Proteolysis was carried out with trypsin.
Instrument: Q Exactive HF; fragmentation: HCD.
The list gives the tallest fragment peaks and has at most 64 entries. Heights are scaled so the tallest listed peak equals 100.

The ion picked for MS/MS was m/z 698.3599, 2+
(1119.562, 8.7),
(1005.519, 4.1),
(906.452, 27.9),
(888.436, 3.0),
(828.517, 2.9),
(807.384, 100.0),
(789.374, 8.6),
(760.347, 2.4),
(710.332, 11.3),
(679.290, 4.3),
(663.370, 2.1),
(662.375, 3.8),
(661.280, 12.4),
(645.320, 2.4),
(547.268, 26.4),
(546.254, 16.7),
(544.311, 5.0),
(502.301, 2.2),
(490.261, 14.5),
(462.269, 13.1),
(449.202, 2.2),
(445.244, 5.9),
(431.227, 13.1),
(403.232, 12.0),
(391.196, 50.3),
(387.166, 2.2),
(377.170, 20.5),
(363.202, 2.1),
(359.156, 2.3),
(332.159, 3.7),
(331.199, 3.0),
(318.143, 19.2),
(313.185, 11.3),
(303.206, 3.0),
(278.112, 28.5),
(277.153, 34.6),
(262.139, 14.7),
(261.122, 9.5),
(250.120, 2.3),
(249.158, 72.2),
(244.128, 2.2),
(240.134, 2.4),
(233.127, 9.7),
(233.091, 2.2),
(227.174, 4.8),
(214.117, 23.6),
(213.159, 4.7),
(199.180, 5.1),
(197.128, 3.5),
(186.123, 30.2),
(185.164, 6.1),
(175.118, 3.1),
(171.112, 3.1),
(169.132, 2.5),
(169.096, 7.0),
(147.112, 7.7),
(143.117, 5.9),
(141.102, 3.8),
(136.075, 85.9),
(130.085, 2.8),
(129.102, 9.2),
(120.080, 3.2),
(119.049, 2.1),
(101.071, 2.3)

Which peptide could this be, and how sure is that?
LYNVVPYGIDDK
Confidence in the match: almost certain

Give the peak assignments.
m/z 147.112: y1 +K
m/z 262.139: y2 +D
m/z 547.268: y5 +GID
m/z 710.332: y6 +Y
m/z 807.384: y7 +P
m/z 906.452: y8 +V
m/z 1005.519: y9 +V
m/z 1119.562: y10 +N
m/z 277.153: b2 +LY
m/z 391.196: b3 +N
m/z 490.261: b4 +V
m/z 129.102: y1-H2O
m/z 130.085: y1-NH3
m/z 244.128: y2-H2O
m/z 359.156: y3-H2O
m/z 789.374: y7-H2O
m/z 888.436: y8-H2O
m/z 249.158: a2
m/z 363.202: a3
m/z 462.269: a4
m/z 143.117: int. GI-CO
m/z 169.132: int. VP-CO
m/z 171.112: int. GI
m/z 186.123: int. NV-CO
m/z 197.128: int. VP
m/z 214.117: int. NV
m/z 233.127: int. PY-CO
m/z 250.120: int. YN-CO
m/z 261.122: int. PY
m/z 278.112: int. YN
m/z 313.185: int. NVV
m/z 318.143: int. PYG
m/z 431.227: int. PYGI
m/z 449.202: int. YGID
m/z 546.254: int. PYGID
m/z 661.280: int. PYGIDD
m/z 136.075: imm Y

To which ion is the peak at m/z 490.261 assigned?
m/z 490.261 is identified as b4, representing the first 4 residues (LYNV), charge 1+.